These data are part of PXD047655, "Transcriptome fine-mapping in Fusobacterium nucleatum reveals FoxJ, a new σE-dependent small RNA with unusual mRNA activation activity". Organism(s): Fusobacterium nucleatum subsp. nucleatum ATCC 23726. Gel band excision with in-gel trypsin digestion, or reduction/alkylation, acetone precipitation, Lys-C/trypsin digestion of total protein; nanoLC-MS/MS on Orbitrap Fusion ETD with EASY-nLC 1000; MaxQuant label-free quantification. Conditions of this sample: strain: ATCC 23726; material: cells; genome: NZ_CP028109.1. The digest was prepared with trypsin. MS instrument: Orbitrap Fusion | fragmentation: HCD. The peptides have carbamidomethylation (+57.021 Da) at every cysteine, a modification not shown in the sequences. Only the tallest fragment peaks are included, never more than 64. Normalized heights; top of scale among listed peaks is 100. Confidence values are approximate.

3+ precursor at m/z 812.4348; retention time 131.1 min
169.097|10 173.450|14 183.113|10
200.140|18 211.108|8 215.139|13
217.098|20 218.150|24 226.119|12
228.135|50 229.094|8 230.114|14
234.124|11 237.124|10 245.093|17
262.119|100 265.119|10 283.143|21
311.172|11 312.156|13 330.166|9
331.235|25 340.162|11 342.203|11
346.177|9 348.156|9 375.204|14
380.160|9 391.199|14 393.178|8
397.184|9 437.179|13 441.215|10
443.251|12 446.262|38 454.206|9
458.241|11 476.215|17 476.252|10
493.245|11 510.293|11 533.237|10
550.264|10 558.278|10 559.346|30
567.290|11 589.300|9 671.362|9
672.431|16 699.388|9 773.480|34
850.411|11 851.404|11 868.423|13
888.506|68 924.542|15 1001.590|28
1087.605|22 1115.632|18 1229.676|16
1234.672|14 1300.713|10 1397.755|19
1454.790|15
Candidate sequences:
* FNITYTGAIGPANNLDTLLDLAK - high, 99%
Elemental formula: C110H175N27O35; Theoretical neutral mass: 2434.2744 Da; Mass error: +3.4 ppm; Matched intensity: 73%; Bonds covered: 17 of 22; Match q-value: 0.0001; Protein's organism: Fusobacterium nucleatum; Measured neutral mass: 2434.283 Da
Ions assigned: 169.097 -> int. PA; 200.140 -> y_2-H2O+; 215.139 -> int. IT; 218.150 -> y_2+; 226.119 -> int. GPA; 228.135 -> int. NI; 229.094 -> int. NN; 230.114 -> int. TGA; 234.124 -> a_2+; 237.124 -> int. TY-CO; 245.093 -> b_2-NH3+; 262.119 -> b_2+; 265.119 -> int. TY; 283.143 -> int. PAN; 312.156 -> int. LDT-H2O; 330.166 -> int. LDT; 331.235 -> y_3+; 340.162 -> int. GPAN; 342.203 -> int. LLD; 375.204 -> b_3+; 393.178 -> int. YTGA; 397.184 -> int. PANN; 443.251 -> int. LDTL; 446.262 -> y_4+; 458.241 -> b_4-H2O+; 476.252 -> b_4+; 559.346 -> y_5+; 672.431 -> y_6+; 699.388 -> y_13++; 773.480 -> y_7+; 850.411 -> b_8-H2O+; 868.423 -> b_8+; 888.506 -> y_8+; 1001.590 -> y_9+; 1115.632 -> y_10+; 1229.676 -> y_11+; 1300.713 -> y_12+; 1397.755 -> y_13+; 1454.790 -> y_14+